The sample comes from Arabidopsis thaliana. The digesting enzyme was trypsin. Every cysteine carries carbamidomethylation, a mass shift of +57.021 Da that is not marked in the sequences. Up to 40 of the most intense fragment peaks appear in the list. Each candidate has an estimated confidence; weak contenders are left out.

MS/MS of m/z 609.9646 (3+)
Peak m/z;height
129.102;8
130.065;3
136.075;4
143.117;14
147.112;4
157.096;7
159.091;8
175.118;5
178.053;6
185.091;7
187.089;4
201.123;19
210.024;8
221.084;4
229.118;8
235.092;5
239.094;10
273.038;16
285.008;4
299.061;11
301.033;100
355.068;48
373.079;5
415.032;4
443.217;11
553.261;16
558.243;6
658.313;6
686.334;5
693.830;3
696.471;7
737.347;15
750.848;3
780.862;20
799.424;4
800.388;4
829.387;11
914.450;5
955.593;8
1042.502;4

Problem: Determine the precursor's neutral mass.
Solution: From (m/z − 1.00728) × 3 we get 1826.872 Da.

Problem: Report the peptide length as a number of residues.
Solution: Length: 16 residues.

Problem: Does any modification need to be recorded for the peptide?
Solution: None to report.

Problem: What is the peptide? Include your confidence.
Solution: GLPSSASWQDLKDHMR
Probability: 0.99

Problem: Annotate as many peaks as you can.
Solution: 175.118 = y1, 443.217 = y3, 558.243 = y4, 686.334 = y5, 799.424 = y6, 1042.502 = y8, 658.313 = y10++, 693.830 = y11++, 737.347 = y12++, 780.862 = y13++, 829.387 = y14++, 553.261 = y14+++, 143.117 = a2, 159.091 = immonium W